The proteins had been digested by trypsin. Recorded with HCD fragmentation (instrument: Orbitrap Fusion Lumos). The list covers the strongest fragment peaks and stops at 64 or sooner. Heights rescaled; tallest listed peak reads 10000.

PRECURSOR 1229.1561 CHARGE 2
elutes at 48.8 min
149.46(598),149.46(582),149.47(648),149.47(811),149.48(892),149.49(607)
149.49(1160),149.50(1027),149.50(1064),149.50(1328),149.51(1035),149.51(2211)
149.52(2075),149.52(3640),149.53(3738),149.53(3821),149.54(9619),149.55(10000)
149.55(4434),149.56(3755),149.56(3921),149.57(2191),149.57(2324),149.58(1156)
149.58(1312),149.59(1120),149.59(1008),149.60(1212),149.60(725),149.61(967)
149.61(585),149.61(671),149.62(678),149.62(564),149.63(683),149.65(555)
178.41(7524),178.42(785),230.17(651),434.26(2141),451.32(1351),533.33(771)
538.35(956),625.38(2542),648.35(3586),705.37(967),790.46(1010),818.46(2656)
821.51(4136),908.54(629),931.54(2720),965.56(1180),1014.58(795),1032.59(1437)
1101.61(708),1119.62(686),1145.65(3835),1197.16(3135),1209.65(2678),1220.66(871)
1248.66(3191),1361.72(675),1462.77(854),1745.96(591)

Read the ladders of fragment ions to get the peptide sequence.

Given a precursor m/z of 1229.1561 and a charge of 2+, the neutral mass equals 2456.298 Da.

y-ion ladder, read starting at the C-terminus, from H2O plus a proton (19.018):
y1 451.32: +432.30 = K(+304.21)
y2 538.35: +87.03 = S
y3 625.38: +87.03 = S
y5 821.51: +196.13 = a gap (could be P + V, in either order)
y6 908.54: +87.03 = S
y7 965.56: +57.02 = G
y9 1209.65: +244.09 = a gap (could be M(+15.99) + P, in either order)
Delta (MH+ - last y): 1247.65 = an unresolved gap

The b-ion series, read from the N-terminus, with a start of 1.007 (one proton):
b1 434.26: +433.25 = E with the terminal +304.21
b2 533.33: +99.07 = V
b3 648.35: +115.02 = D
b4 705.37: +57.02 = G
b5 818.46: +113.09 = L/I
b6 931.54: +113.08 = L/I
b7 1032.59: +101.05 = T
b8 1119.62: +87.03 = S
b9 1248.66: +129.04 = E

Reading, N- to C-terminus: [TMTpro]-EVDGLLTSE[244.09]GS[196.13]SSK[TMTpro] (unresolved stretches are given as masses). I and L are not distinguished.

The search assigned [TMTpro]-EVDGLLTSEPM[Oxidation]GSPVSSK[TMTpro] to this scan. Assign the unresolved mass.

- PM[Oxidation]: calculated 244.088, observed 244.09
- PV: calculated 196.121, observed 196.13
Calculated mass 2456.297 Da; observed 2456.298 Da.

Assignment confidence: secure, 99%
Fragment matches: b1 at 434.26; y1 at 451.32; b2 at 533.33; y2 at 538.35; y3 at 625.38; b3 at 648.35; b4 at 705.37; a5 at 790.46; b5 at 818.46; y5 at 821.51; y6 at 908.54; b6 at 931.54; y7 at 965.56; b7-H2O at 1014.58; b7 at 1032.59; b8-H2O at 1101.61; b8 at 1119.62; y9-CH4SO at 1145.65; prec-CH4SO++ at 1197.16; y9 at 1209.65; a9 at 1220.66; b9 at 1248.66; y11-CH4SO at 1361.72; y12-CH4SO at 1462.77; y15-CH4SO at 1745.96